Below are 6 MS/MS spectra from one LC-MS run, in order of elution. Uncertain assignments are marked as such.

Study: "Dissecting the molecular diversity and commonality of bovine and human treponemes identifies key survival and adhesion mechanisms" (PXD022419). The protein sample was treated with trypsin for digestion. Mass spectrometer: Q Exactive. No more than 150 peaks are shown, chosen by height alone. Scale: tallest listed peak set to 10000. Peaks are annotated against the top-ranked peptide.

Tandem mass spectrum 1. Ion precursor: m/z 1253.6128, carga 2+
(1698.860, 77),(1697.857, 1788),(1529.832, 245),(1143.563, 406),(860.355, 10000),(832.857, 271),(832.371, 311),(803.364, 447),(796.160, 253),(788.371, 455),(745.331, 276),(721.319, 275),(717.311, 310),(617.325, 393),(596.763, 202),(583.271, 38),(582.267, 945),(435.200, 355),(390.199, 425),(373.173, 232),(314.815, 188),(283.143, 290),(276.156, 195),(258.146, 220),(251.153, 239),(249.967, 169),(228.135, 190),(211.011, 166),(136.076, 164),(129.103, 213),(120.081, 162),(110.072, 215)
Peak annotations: 276.156 -> y2; 390.199 -> y3; 617.325 -> y5; 582.267 -> b4; 745.331 -> b5; 860.355 -> b6; 129.103 -> y1-H2O; 258.146 -> y2-H2O; 373.173 -> y3-NH3; 283.143 -> a2; 228.135 -> int. LN; 435.200 -> int. YDR; 110.072 -> imm(H); 120.081 -> imm(F); 136.076 -> imm(Y); 583.271 -> b4 iso1
Peptide call: FYDRYDPPHIEGGDILNINEK picked at isotope +1
Chance of being right: 90%
Modified residues: none
Explained intensity: 71%
Stretches of unproven order: F1-R4, P7-L16, N17-I18, E20-K21

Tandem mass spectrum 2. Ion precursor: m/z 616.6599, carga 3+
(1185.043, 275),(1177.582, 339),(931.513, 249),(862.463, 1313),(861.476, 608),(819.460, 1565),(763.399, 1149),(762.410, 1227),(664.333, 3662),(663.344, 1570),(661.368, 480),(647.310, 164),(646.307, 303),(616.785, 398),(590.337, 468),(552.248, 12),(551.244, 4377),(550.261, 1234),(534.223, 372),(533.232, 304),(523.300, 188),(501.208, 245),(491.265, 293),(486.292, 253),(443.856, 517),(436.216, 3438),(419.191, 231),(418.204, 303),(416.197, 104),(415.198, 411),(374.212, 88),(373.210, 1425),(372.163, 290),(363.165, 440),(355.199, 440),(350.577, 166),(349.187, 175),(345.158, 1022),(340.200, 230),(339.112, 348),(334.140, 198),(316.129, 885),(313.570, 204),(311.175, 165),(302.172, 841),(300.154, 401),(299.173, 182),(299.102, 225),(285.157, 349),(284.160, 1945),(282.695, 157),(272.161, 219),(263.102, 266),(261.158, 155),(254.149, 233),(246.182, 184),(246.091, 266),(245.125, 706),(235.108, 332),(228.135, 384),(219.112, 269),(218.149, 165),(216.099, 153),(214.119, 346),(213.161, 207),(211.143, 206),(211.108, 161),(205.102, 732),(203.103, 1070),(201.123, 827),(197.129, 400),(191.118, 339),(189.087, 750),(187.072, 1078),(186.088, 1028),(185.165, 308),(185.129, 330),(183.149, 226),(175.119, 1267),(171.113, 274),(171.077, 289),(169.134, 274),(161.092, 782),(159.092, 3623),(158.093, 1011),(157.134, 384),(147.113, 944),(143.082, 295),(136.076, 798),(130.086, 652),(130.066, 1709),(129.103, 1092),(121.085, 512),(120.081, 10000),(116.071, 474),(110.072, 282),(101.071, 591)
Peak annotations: 175.119 -> y1; 349.187 -> y3; 436.216 -> y4; 551.244 -> y5; 664.333 -> y6; 763.399 -> y7; 862.463 -> y8; 1177.582 -> y10; 189.087 -> b2; 302.172 -> b3; 373.210 -> b4; 486.292 -> b5; 158.093 -> y1-NH3; 245.125 -> y2-NH3; 418.204 -> y4-H2O; 419.191 -> y4-NH3; 533.232 -> y5-H2O; 534.223 -> y5-NH3; 646.307 -> y6-H2O; 171.077 -> b2-H2O; 284.160 -> b3-H2O; 355.199 -> b4-H2O; 161.092 -> a2; 157.134 -> int. LA-CO; 171.113 -> int. IG; 185.129 -> int. LA; 185.165 -> int. VL-CO; 186.088 -> int. GQ; 201.123 -> int. SL; 213.161 -> int. VL; 254.149 -> int. SLA-H2O; 272.161 -> int. SLA; 299.173 -> int. IGQ; 316.129 -> int. WE; 415.198 -> int. WEV; 501.208 -> int. GQWE; 101.071 -> imm(Q); 159.092 -> imm(W); 374.212 -> b4 iso1; 552.248 -> y5 iso1; 647.310 -> y6-H2O iso1
Peptide call: TSLAIGQWEVVLN[+0.9840]SSSR
Chance of being right: 90%
Modified residues: deamidation on N13
Explained intensity: 49%
Stretches of unproven order: T1-S2, G6-Q7, W8-E9

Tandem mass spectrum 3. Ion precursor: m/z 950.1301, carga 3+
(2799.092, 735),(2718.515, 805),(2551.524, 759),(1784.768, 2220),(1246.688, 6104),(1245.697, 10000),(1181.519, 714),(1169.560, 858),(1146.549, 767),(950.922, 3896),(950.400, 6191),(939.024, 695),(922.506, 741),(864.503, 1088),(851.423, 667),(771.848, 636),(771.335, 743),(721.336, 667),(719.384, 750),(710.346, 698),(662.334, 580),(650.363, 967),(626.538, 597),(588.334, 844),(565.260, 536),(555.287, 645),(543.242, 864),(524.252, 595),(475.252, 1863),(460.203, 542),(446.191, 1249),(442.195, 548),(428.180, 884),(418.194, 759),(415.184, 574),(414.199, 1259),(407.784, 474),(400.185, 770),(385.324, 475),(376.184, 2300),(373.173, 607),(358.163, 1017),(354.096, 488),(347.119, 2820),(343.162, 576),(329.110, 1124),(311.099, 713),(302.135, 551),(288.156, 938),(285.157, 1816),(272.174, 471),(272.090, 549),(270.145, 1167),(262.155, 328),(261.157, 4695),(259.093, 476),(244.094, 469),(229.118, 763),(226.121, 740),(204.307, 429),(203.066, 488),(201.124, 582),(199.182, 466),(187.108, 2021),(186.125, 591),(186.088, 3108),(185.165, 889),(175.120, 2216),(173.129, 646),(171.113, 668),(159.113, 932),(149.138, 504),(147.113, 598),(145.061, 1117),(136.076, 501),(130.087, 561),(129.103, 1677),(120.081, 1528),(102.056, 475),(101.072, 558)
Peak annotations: 147.113 -> y1; 261.157 -> y3; 376.184 -> y4; 475.252 -> y5; 588.334 -> y6; 719.384 -> y7; 145.061 -> b2; 347.119 -> b4; 446.191 -> b5; 129.103 -> y1-H2O; 130.087 -> y1-NH3; 186.125 -> y2-H2O; 187.108 -> y2-NH3; 329.110 -> b4-H2O; 428.180 -> b5-H2O; 418.194 -> a5; 302.135 -> int. SDV; 373.173 -> int. ISN[+0.9840]G; 101.072 -> imm(Q); 120.081 -> imm(F)
Peptide call: GSSDVISN[+0.9840]GSIIHVNQNQFMMLVDGGK
Chance of being right: 50%
Other contenders: GSSDVISNGSIIHVNQN[+0.9840]QFMMLVDGGK (prob. 15%); GSSDVISNGSIIHVN[+0.9840]QNQFMMLVDGGK (prob. 15%); something else (prob. 20%)

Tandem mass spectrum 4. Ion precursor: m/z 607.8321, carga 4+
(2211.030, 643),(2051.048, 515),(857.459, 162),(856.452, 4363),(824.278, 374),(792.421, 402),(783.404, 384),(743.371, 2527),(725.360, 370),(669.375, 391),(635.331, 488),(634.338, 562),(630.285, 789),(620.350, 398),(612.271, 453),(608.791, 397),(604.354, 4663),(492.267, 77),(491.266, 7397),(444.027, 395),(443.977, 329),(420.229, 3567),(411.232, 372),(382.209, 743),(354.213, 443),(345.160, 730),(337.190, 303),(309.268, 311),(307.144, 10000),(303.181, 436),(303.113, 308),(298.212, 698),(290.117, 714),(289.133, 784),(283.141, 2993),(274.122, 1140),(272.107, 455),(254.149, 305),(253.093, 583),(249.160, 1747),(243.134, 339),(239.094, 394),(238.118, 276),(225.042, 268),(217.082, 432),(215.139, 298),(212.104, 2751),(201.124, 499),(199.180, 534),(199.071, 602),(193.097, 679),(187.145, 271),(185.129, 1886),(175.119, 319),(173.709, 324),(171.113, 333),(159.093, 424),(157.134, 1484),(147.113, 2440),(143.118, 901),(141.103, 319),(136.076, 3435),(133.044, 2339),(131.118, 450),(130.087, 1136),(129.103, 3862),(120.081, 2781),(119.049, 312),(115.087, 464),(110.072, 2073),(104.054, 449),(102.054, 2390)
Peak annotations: 147.113 -> y1; 307.144 -> y2; 420.229 -> y3; 491.266 -> y4; 604.354 -> y5; 630.285 -> b5; 743.371 -> b6; 856.452 -> b7; 129.103 -> y1-H2O; 130.087 -> y1-NH3; 289.133 -> y2-H2O; 290.117 -> y2-NH3; 612.271 -> b5-H2O; 725.360 -> b6-H2O; 249.160 -> a2; 143.118 -> int. AV-CO; 157.134 -> int. IA-CO; 171.113 -> int. AV; 185.129 -> int. IA; 187.145 -> int. TL-CO; 199.071 -> int. ES-H2O; 212.104 -> int. PN; 215.139 -> int. TL; 217.082 -> int. ES; 243.134 -> int. EI; 253.093 -> int. DH; 274.122 -> int. LC[+57.0215]; 283.141 -> int. PNA; 298.212 -> int. IIA; 345.160 -> int. ALC[+57.0215]; 382.209 -> int. PNAV; 102.054 -> imm(E); 110.072 -> imm(H); 133.044 -> imm(C(cam)); 136.076 -> imm(Y); 492.267 -> y4 iso1; 857.459 -> b7 iso1
Peptide call: YIDHTLLKPNAVESEIIALC[+57.0215]K picked at isotope +1
Chance of being right: 85%
Other contenders: YIDHTLLKPN[+0.9840]AVESEIIALC[+57.0215]K (prob. 5%)
The extra dalton could be deamidation or an isotope peak.
Modified residues: carbamidomethylation on C20
Explained intensity: 81%
Stretches of unproven order: Y1-T5, K8-I16

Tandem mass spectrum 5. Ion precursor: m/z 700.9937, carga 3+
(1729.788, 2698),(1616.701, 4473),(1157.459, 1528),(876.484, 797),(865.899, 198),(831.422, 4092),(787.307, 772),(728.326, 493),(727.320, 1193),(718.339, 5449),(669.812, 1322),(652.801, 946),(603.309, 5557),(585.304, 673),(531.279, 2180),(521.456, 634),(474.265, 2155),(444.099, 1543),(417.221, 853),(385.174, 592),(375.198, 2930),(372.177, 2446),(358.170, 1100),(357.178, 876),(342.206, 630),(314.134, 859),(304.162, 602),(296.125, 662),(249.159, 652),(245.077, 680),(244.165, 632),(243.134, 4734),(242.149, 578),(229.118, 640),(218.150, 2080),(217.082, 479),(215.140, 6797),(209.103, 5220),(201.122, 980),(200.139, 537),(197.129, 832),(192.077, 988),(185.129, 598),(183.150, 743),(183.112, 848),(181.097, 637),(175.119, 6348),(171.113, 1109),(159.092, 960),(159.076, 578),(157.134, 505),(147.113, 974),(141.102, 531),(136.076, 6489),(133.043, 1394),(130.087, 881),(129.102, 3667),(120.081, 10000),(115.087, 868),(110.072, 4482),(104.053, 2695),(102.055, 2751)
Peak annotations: 175.119 -> y1; 304.162 -> y2; 375.198 -> y3; 474.265 -> y4; 603.309 -> y5; 718.339 -> y6; 831.422 -> y7; 669.812 -> y12++; 727.320 -> y13++; 1616.701 -> y14; 1729.788 -> y15; 243.134 -> b2; 372.177 -> b3; 1157.459 -> b10; 358.170 -> y3-NH3; 585.304 -> y5-H2O; 215.140 -> a2; 171.113 -> int. VA; 201.122 -> int. DI-CO; 217.082 -> int. DE-CO; 229.118 -> int. DI; 245.077 -> int. DE; 357.178 -> int. AGDI; 102.055 -> imm(E); 136.076 -> imm(Y)
Peptide call: LEELYDEAGDILDEVAER with a sodium ion in place of a proton (+21.982 Da); the site is not settled
Chance of being right: 90%

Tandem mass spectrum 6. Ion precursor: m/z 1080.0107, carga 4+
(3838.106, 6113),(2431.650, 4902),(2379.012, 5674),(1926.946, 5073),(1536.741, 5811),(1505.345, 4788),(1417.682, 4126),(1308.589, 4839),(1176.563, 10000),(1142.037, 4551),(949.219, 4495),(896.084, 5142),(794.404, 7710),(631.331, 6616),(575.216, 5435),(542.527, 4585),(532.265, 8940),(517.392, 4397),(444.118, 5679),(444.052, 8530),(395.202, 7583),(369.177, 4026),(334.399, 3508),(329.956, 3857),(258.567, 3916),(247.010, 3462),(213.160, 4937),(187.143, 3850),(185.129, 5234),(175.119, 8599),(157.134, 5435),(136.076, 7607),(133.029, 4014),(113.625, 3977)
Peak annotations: 175.119 -> y1; 395.202 -> y3; 532.265 -> y4; 631.331 -> y5; 794.404 -> y6; 1176.563 -> y10; 185.129 -> b2; 575.216 -> b5; 1417.682 -> y12-H2O; 157.134 -> a2; 213.160 -> int. LV; 136.076 -> imm(Y)
Peptide call: IADDC[+57.0215]LVTLEYTLKDDNQEILDSSEQMGPLDYVHGYR picked at isotope +1
Chance of being right: 60%
Other contenders: something else (prob. 40%)